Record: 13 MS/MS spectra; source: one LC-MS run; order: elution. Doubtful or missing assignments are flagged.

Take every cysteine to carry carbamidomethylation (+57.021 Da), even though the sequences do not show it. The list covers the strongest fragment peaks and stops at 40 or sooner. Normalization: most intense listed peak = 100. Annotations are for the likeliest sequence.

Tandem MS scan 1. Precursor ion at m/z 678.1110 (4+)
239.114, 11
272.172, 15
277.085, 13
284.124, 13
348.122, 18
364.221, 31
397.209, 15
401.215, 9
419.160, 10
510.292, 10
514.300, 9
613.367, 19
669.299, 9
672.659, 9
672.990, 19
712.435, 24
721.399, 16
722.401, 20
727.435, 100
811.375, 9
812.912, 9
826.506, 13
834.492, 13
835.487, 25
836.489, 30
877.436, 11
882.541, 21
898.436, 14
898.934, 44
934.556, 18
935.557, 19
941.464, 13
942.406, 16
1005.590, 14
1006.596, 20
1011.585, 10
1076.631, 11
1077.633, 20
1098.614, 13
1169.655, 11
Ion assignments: [(727.435, "y(7)"), (364.221, "y(7)++"), (826.506, "y(8) +V"), (721.399, "y(14)++"), (669.299, "b(6)"), (811.375, "b(8) +AA"), (812.912, "b(16)++"), (877.436, "b(17)++ +E"), (941.464, "b(18)++ +Q"), (284.124, "int PAD"), (397.209, "int PADL"), (510.292, "int PADLI")]
Ranking: {"DVAM(+15.99)HVAAMKPVSLSAEQVPADLIAK via the M+2 peak": 0.90}
Modified residues: oxidation on M4 | Share of listed intensity explained: 35% | Backbone bonds with an ion: 7 of 25 | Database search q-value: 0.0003 | Precursor neutral mass: 2708.415 Da (M+2 peak) | Order not fixed by the main ion series: D1-V6, M9-V12, S13-A16, P20-K26

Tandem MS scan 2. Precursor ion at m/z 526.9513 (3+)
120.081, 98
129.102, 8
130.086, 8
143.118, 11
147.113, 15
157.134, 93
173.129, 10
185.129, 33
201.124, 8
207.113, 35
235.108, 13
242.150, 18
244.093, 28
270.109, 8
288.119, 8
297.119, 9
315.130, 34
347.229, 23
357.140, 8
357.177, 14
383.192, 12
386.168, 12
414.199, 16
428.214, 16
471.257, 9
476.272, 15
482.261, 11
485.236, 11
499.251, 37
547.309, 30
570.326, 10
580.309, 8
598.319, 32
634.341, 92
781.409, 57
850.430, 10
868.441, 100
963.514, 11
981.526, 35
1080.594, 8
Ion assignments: [(147.113, "y(1) +K"), (347.229, "y(3) +SI"), (476.272, "y(4) +E"), (547.309, "y(5) +A"), (634.341, "y(6) +S"), (781.409, "y(7) +F"), (868.441, "y(8) +S"), (981.526, "y(9) +L"), (1080.594, "y(10) +V"), (185.129, "b(2) +AL"), (242.150, "b(3) +G"), (357.177, "b(4) +D"), (428.214, "b(5) +A"), (499.251, "b(6) +A"), (598.319, "b(7) +V"), (129.102, "y(1)-H2O"), (130.086, "y(1)-NH3"), (850.430, "y(8)-H2O"), (963.514, "y(9)-H2O"), (482.261, "y(9)-H2O++"), (580.309, "b(7)-H2O"), (157.134, "a(2)"), (471.257, "a(6)"), (570.326, "a(7)"), (173.129, "int LS-CO"), (201.124, "int LS"), (207.113, "int SF-CO"), (235.108, "int SF"), (244.093, "int GDA"), (270.109, "int SAE-H2O"), (288.119, "int SAE"), (315.130, "int GDAA"), (120.081, "imm. F")]
Ranking: {"ALGDAAVLSFSAESIK": 0.99}
Modified residues: none | Precursor error: +1.3 ppm | Share of listed intensity explained: 92% | Backbone bonds with an ion: 13 of 15 | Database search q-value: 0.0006 | Precursor neutral mass: 1577.832 Da | Order not fixed by the main ion series: A1-L2, S14-I15

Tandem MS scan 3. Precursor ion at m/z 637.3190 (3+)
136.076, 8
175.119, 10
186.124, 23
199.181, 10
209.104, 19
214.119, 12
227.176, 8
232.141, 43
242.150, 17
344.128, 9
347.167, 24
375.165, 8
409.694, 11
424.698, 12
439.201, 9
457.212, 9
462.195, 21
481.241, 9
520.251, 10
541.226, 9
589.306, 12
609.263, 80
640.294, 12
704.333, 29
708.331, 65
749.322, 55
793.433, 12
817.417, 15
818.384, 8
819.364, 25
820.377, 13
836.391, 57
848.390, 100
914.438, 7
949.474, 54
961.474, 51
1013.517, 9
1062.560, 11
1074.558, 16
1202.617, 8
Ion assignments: [(175.119, "y(1) +R"), (232.141, "y(2) +G"), (347.167, "y(3) +D"), (462.195, "y(4) +D"), (609.263, "y(5) +F"), (708.331, "y(6) +V"), (836.391, "y(7) +Q"), (949.474, "y(8) +L"), (1062.560, "y(9) +L"), (209.104, "b(2) +AH"), (520.251, "b(5) +PDV"), (749.322, "b(7) +NN(+0.98)"), (375.165, "b(7)++"), (848.390, "b(8) +V"), (424.698, "b(8)++"), (961.474, "b(9) +L"), (481.241, "b(9)++"), (1074.558, "b(10) +L"), (1202.617, "b(11) +Q"), (818.384, "y(7)-H2O"), (819.364, "y(7)-NH3"), (409.694, "y(7)-H2O++"), (186.124, "int VN-CO"), (199.181, "int LL-CO"), (214.119, "int VN"), (227.176, "int LL"), (242.150, "int LQ"), (541.226, "int PDVNN(+0.98)"), (640.294, "int PDVNN(+0.98)V")]
Ranking: {"AHPDVNN(+0.98)VLLQVFDDGR": 0.65, "AHPDVN(+0.98)NVLLQVFDDGR": 0.30}
These differ only in where the modification sits.
Precursor neutral mass: 1908.935 Da

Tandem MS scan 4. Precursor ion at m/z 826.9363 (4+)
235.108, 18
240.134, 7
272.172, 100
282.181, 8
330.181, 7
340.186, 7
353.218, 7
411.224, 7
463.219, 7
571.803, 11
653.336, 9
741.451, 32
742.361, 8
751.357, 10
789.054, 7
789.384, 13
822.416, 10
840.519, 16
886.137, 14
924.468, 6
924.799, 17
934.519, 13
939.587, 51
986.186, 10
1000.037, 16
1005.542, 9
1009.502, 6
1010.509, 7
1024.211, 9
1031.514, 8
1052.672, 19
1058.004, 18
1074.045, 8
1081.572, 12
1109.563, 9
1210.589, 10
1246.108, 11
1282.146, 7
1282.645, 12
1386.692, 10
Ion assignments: [(741.451, "y(7)"), (840.519, "y(8) +V"), (939.587, "y(9) +V"), (1052.672, "y(10) +I"), (934.519, "y(18)++"), (1000.037, "y(19)++ +M"), (1081.572, "y(20)++ +Y"), (886.137, "y(24)+++"), (986.186, "y(27)+++ +DGK"), (235.108, "b(2) +FS"), (463.219, "b(4) +ID"), (1005.542, "b(9)"), (571.803, "b(10)++ +H"), (653.336, "b(11)++ +Y"), (1058.004, "b(19)++"), (751.357, "b(20)+++ +H"), (789.054, "b(21)+++ +I"), (1282.146, "b(23)++ +VV"), (330.181, "b(3)-H2O"), (789.384, "b(14)-NH3++"), (340.186, "int PEI"), (411.224, "int PEIA"), (1282.645, "b(23)++ iso1")]
Ranking: {"FSIDGKPIFHYMGTSTFANHIVVPEIALAK via the M+1 peak": 0.90}
Modified residues: none | Share of listed intensity explained: 57% | Backbone bonds with an ion: 13 of 29 | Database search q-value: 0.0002 | Precursor neutral mass: 3303.716 Da (M+1 peak) | Order not fixed by the main ion series: F1-S2, G5-K6, P7-F9, G13-N19, P24-K30

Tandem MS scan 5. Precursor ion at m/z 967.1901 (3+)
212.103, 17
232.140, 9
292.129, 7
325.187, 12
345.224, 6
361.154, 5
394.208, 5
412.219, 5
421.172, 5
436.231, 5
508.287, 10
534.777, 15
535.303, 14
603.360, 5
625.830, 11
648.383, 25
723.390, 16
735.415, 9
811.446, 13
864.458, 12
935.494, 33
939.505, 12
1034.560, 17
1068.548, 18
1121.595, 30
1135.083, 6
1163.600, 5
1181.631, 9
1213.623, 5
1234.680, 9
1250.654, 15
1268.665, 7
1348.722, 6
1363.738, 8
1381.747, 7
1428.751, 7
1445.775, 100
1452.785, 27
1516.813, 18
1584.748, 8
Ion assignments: [(232.140, "y(2) +GR"), (345.224, "y(3) +L"), (508.287, "y(4) +Y"), (735.415, "y(6) +NI"), (864.458, "y(7) +E"), (935.494, "y(8) +A"), (1034.560, "y(9) +V"), (1121.595, "y(10) +S"), (1234.680, "y(11) +L"), (1348.722, "y(12) +N"), (1445.775, "y(13) +P"), (723.390, "y(13)++"), (1516.813, "y(14) +A"), (436.231, "b(5)"), (535.303, "b(6) +V"), (648.383, "b(7) +I"), (811.446, "b(8) +Y"), (939.505, "b(9) +Q"), (1068.548, "b(10) +E"), (534.777, "b(10)++"), (1181.631, "b(11) +L"), (1268.665, "b(12) +S"), (1381.747, "b(13) +L"), (1452.785, "b(14) +A"), (1428.751, "y(13)-NH3"), (1250.654, "b(12)-H2O"), (625.830, "b(12)-H2O++"), (1363.738, "b(13)-H2O"), (212.103, "int PN"), (292.129, "int YQ"), (325.187, "int PNL"), (412.219, "int PNLS"), (421.172, "int YQE")]
Ranking: {"AHGVAVIYQELSLAPNLSVAENIYLGR via the M+2 peak": 0.99}
Modified residues: none | Share of listed intensity explained: 93% | Backbone bonds with an ion: 20 of 26 | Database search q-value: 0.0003 | Precursor neutral mass: 2898.548 Da (M+2 peak) | Order not fixed by the main ion series: A1-A5, N22-I23, G26-R27

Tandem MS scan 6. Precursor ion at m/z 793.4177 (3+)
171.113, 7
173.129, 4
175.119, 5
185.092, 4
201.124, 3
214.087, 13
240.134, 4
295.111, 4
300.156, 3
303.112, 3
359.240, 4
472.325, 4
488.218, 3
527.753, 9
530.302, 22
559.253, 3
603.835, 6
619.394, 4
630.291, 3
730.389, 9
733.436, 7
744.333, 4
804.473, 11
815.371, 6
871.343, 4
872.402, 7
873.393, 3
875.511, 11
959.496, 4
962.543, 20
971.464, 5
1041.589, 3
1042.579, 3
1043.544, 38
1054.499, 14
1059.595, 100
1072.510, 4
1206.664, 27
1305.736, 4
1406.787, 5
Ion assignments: [(175.119, "y(1) +R"), (359.240, "y(3) +LA"), (472.325, "y(4) +L"), (619.394, "y(5) +F"), (733.436, "y(6) +N"), (804.473, "y(7) +A"), (875.511, "y(8) +A"), (962.543, "y(9) +S"), (1059.595, "y(10) +P"), (530.302, "y(10)++"), (1206.664, "y(11) +F"), (603.835, "y(11)++"), (1305.736, "y(12) +V"), (1406.787, "y(13) +T"), (171.113, "b(2) +VA"), (300.156, "b(3) +E"), (488.218, "b(5) +GM"), (559.253, "b(6) +A"), (630.291, "b(7) +A"), (744.333, "b(8) +N"), (815.371, "b(9) +A"), (872.402, "b(10) +G"), (971.464, "b(11) +V"), (1072.510, "b(12) +T"), (1041.589, "y(10)-H2O"), (1054.499, "b(12)-H2O"), (173.129, "int VT-CO"), (185.092, "int PS"), (201.124, "int VT")]
Ranking: {"VAEGMAANAGVTVFPSAANFLLAR via the M+1 peak": 0.99}
Modified residues: none | Share of listed intensity explained: 76% | Backbone bonds with an ion: 20 of 23 | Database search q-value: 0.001 | Precursor neutral mass: 2377.231 Da (M+1 peak) | Order not fixed by the main ion series: V1-A2, G4-M5, L22-A23

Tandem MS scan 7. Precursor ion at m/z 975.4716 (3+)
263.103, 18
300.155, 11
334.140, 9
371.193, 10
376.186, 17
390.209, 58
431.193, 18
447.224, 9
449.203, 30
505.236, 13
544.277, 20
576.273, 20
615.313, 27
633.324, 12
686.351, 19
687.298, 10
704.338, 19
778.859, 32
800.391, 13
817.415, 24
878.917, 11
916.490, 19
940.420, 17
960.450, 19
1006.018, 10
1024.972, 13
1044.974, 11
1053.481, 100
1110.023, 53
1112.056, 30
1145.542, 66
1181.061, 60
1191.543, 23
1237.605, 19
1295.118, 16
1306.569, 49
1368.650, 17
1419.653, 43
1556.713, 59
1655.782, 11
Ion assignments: [(390.209, "y(4)"), (505.236, "y(5) +D"), (576.273, "y(6) +A"), (704.338, "y(7) +Q"), (817.415, "y(8) +L"), (916.490, "y(9) +V"), (1191.543, "y(11) +CD"), (1306.569, "y(12) +D"), (1419.653, "y(13) +L"), (1556.713, "y(14) +H"), (778.859, "y(14)++"), (1655.782, "y(15) +V"), (878.917, "y(16)++ +T"), (960.450, "y(17)++ +Y"), (1024.972, "y(18)++ +E"), (1145.542, "y(21)++ +ALG"), (1181.061, "y(22)++ +A"), (1237.605, "y(23)++ +L"), (1295.118, "y(24)++ +D"), (1368.650, "y(25)++ +F"), (449.203, "b(4)"), (633.324, "b(6) +LA"), (800.391, "y(8)-NH3"), (1044.974, "y(19)-NH3++"), (431.193, "b(4)-H2O"), (544.277, "b(5)-H2O"), (615.313, "b(6)-H2O"), (686.351, "b(7)-H2O"), (263.103, "int FD"), (300.155, "int DLA"), (371.193, "int DLAA"), (376.186, "int FDL"), (447.224, "int FDLA")]
Ranking: {"SVFDLAALGEYTVHLDCDVLQADGGTR via the M+2 peak": 0.99}
Modified residues: only the fixed ones | Share of listed intensity explained: 78% | Backbone bonds with an ion: 19 of 26 | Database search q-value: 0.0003 | Precursor neutral mass: 2923.393 Da (M+2 peak) | Order not fixed by the main ion series: S1-V2, A7-G9, C17-D18, G24-R27

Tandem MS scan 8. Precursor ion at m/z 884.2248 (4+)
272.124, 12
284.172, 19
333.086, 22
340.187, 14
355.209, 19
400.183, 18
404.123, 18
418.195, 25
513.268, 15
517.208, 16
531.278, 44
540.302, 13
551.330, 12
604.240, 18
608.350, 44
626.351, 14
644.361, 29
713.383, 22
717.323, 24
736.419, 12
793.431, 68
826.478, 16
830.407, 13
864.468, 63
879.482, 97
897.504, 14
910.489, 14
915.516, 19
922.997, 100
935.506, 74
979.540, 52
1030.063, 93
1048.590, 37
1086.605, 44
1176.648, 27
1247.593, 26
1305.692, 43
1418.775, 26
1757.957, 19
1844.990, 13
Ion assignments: [(284.172, "y(2) +HK"), (355.209, "y(3) +A"), (551.330, "y(5) +PV"), (608.350, "y(6) +G"), (793.431, "y(8) +GQ"), (864.468, "y(9) +A"), (935.506, "y(10) +A"), (1048.590, "y(11) +L"), (1176.648, "y(12) +Q"), (1305.692, "y(13) +E"), (1418.775, "y(14) +L"), (1757.957, "y(17) +PEL"), (879.482, "y(17)++"), (1844.990, "y(18) +S"), (922.997, "y(18)++"), (979.540, "y(19)++ +I"), (1030.063, "y(20)++ +T"), (1086.605, "y(21)++ +L"), (418.195, "b(4)"), (531.278, "b(5) +I"), (644.361, "b(6) +L"), (915.516, "b(9) +SLA"), (1247.593, "b(12) +GCD"), (272.124, "b(3)-H2O"), (400.183, "b(4)-H2O"), (513.268, "b(5)-H2O"), (626.351, "b(6)-H2O"), (713.383, "b(7)-H2O"), (897.504, "b(9)-H2O"), (333.086, "int GCD"), (340.187, "int PEL"), (404.123, "int AGCD")]
Ranking: {"STTQILSLAGCDLLTISPELLEQLAAGQGPVAHK via the M+2 peak": 0.99}
Modified residues: only the fixed ones | Share of listed intensity explained: 90% | Backbone bonds with an ion: 21 of 33 | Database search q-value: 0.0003 | Precursor neutral mass: 3532.870 Da (M+2 peak) | Order not fixed by the main ion series: S1-Q4, S7-A9, G10-D12, P18-L20, G27-Q28, P30-V31, H33-K34

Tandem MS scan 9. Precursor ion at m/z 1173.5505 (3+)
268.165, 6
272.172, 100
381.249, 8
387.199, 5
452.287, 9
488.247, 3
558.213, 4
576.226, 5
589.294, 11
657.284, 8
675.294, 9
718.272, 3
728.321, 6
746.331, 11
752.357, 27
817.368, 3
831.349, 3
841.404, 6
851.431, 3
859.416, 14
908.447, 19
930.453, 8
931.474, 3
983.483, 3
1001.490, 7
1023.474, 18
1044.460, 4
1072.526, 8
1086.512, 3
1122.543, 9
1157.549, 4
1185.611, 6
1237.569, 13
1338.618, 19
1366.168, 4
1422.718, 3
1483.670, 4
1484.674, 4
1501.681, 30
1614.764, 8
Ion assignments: [(272.172, "y(2) +PR"), (387.199, "y(3) +D"), (488.247, "y(4) +T"), (589.294, "y(5) +T"), (752.357, "y(6) +Y"), (851.431, "y(7) +V"), (908.447, "y(8) +G"), (1023.474, "y(9) +D"), (1122.543, "y(10) +V"), (1237.569, "y(11) +D"), (1338.618, "y(12) +T"), (1501.681, "y(13) +Y"), (1614.764, "y(14) +I"), (576.226, "b(7)"), (675.294, "b(8) +V"), (746.331, "b(9) +A"), (859.416, "b(10) +I"), (930.453, "b(11) +A"), (1001.490, "b(12) +A"), (1072.526, "b(13) +A"), (1185.611, "b(14) +I"), (1483.670, "y(13)-H2O"), (558.213, "b(7)-H2O"), (657.284, "b(8)-H2O"), (728.321, "b(9)-H2O"), (841.404, "b(10)-H2O"), (983.483, "b(12)-H2O"), (1484.674, "y(13)-H2O iso1")]
Ranking: {"GGSDTSAVAIAAAIEADECLIYTDVDGVYTTDPR via the M+2 peak": 0.99}
Modified residues: only the fixed ones | Share of listed intensity explained: 87% | Backbone bonds with an ion: 21 of 33 | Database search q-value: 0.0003 | Precursor neutral mass: 3517.630 Da (M+2 peak) | Order not fixed by the main ion series: G1-A7, E15-L20, P33-R34

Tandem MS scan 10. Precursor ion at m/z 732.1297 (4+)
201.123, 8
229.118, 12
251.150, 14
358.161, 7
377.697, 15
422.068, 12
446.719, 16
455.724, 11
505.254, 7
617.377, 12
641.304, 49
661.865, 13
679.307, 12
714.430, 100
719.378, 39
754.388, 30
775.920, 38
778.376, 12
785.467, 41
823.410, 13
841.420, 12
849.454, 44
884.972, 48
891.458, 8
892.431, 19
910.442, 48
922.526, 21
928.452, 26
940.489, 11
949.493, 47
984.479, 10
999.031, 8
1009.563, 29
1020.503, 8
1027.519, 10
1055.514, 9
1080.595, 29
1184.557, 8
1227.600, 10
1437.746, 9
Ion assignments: [(617.377, "y(5)"), (714.430, "y(6) +P"), (785.467, "y(7) +A"), (922.526, "y(8) +H"), (1009.563, "y(9) +S"), (1080.595, "y(10) +A"), (661.865, "y(12)++ +EL"), (1437.746, "y(13) +D"), (719.378, "y(13)++"), (775.920, "y(14)++ +L"), (849.454, "y(15)++ +F"), (884.972, "y(16)++ +A"), (949.493, "y(17)++ +E"), (999.031, "y(18)++ +V"), (251.150, "b(2) +LH"), (641.304, "b(6)"), (754.388, "b(7) +I"), (377.697, "b(7)++"), (841.420, "b(8) +S"), (928.452, "b(9) +S"), (1027.519, "b(10) +V"), (1227.600, "b(12) +EA"), (940.489, "y(17)-H2O++"), (823.410, "b(8)-H2O"), (910.442, "b(9)-H2O"), (455.724, "b(9)-H2O++"), (505.254, "b(10)-H2O++"), (201.123, "int IS"), (229.118, "int DI"), (358.161, "int LDE")]
Ranking: {"LHGFADISSVEAFLDELASHAPPFVVR via the M+1 peak": 0.99}
Modified residues: none | Share of listed intensity explained: 87% | Backbone bonds with an ion: 17 of 26 | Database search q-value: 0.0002 | Precursor neutral mass: 2924.490 Da (M+1 peak) | Order not fixed by the main ion series: L1-H2, G3-D6, E16-L17, P23-R27

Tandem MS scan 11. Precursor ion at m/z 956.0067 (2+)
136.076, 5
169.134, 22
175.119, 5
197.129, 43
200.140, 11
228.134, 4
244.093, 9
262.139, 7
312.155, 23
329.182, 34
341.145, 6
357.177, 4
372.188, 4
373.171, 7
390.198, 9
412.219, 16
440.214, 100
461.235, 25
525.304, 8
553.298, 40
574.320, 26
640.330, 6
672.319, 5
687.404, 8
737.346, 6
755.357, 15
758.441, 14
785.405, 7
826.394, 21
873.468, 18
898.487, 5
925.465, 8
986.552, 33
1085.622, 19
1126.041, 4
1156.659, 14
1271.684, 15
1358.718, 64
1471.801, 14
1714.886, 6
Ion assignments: [(262.139, "y(2) +DK"), (390.198, "y(3) +Q"), (461.235, "y(4) +A"), (574.320, "y(5) +L"), (687.404, "y(6) +I"), (758.441, "y(7) +A"), (873.468, "y(8) +D"), (986.552, "y(9) +L"), (1085.622, "y(10) +V"), (1156.659, "y(11) +A"), (1271.684, "y(12) +D"), (1358.718, "y(13) +S"), (1471.801, "y(14) +I"), (1714.886, "y(16) +DQ"), (197.129, "b(2) +(+26.02)-VA"), (312.155, "b(3) +D"), (440.214, "b(4) +Q"), (553.298, "b(5) +I"), (640.330, "b(6) +S"), (755.357, "b(7) +D"), (826.394, "b(8) +A"), (925.465, "b(9) +V"), (372.188, "y(3)-H2O"), (373.171, "y(3)-NH3"), (737.346, "b(7)-H2O"), (169.134, "a(2)"), (412.219, "a(4)"), (525.304, "a(5)"), (244.093, "int DQ"), (329.182, "int QIS"), (357.177, "int DQI")]
Ranking: {"(+26.02)-VADQISDAVLDAILAQDK": 0.90}
Modified residues: an acetaldehyde adduct on the N-terminus | Precursor error: -0.4 ppm | Share of listed intensity explained: 92% | Backbone bonds with an ion: 15 of 17 | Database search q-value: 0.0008 | Precursor neutral mass: 1909.999 Da | Order not fixed by the main ion series: V1-A2, D17-K18

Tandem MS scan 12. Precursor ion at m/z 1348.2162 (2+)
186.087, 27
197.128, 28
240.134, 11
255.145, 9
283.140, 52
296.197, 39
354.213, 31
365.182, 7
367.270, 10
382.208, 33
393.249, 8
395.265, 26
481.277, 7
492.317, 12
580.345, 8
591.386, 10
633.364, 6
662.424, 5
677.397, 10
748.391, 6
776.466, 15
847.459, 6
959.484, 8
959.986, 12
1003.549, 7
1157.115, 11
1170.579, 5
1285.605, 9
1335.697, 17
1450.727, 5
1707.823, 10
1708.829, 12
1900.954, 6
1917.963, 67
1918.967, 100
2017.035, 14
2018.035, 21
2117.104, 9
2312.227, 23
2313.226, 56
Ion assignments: [(633.364, "y(5)"), (748.391, "y(6) +D"), (847.459, "y(7) +V"), (1003.549, "y(9) +GV"), (1335.697, "y(12) +GFQ"), (1450.727, "y(13) +D"), (1707.823, "y(16) +GAE"), (1917.963, "y(18) +PI"), (959.484, "y(18)++"), (2017.035, "y(19) +V"), (2312.227, "y(22) +PVV"), (186.087, "b(2) +AN"), (283.140, "b(3) +P"), (382.208, "b(4) +V"), (677.397, "b(7) +PVV"), (776.466, "b(8) +V"), (365.182, "b(4)-NH3"), (255.145, "a(3)"), (354.213, "a(4)"), (197.128, "int PV"), (296.197, "int VPV"), (393.249, "int PVPV"), (395.265, "int VPVV"), (492.317, "int PVPVV"), (591.386, "int PVPVVV"), (959.986, "y(18)++ iso1"), (1708.829, "y(16) iso1"), (1918.967, "y(18) iso1"), (2018.035, "y(19) iso1"), (2313.226, "y(22) iso1")]
Ranking: {"ANPVPVVVPIGAEDGFQGVVDLLEMK via the M+2 peak": 0.90}
Modified residues: none | Share of listed intensity explained: 89% | Backbone bonds with an ion: 12 of 25 | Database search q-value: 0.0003 | Precursor neutral mass: 2694.418 Da (M+2 peak) | Order not fixed by the main ion series: A1-N2, P5-V7, P9-I10, G11-E13, G15-Q17, G18-V19, L22-K26

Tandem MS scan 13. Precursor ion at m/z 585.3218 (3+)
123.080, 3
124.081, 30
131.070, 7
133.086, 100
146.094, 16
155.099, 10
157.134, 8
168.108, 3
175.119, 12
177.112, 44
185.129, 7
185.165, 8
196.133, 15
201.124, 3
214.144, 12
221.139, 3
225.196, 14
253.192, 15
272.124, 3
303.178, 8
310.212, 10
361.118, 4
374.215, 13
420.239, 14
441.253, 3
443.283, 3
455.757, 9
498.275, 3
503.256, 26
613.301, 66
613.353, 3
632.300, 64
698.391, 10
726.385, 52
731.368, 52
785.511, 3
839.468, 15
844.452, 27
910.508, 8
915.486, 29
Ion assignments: [(175.119, "y(1) +R"), (303.178, "y(2) +Q"), (374.215, "y(3) +A"), (503.256, "y(4) +E"), (632.300, "y(5) +E"), (731.368, "y(6) +V"), (844.452, "y(7) +L"), (915.486, "y(8) +A"), (253.192, "b(2) +(+26.02)-IL"), (310.212, "b(3) +G"), (441.253, "b(4) +M"), (498.275, "b(5) +G"), (613.301, "b(6) +D"), (726.385, "b(7) +I"), (839.468, "b(8) +L"), (910.508, "b(9) +A"), (225.196, "a(2)"), (698.391, "a(7)"), (157.134, "int LA-CO"), (185.129, "int LA"), (361.118, "int GMGD")]
Ranking: {"(+26.02)-ILGMGDILALVEEAQR": 0.85}
Modified residues: an acetaldehyde adduct on the N-terminus | Precursor error: -0.5 ppm | Share of listed intensity explained: 61% | Backbone bonds with an ion: 14 of 15 | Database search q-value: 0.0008 | Precursor neutral mass: 1752.944 Da | Order not fixed by the main ion series: I1-L2

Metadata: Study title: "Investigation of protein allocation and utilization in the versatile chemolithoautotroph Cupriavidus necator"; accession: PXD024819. Sample source (organism): Cupriavidus necator H16. Experimental condition: strain: H16 (DSM 428); genome: GCA_000009285.2; material: whole cells; setting: chemostat steady state; medium: minimal medium, ammonium limitation (fructose carbon source); dilution rate: 0.25 per hour. The digesting enzyme was trypsin. Peptides were fragmented with HCD and the spectra were recorded on Q Exactive HF.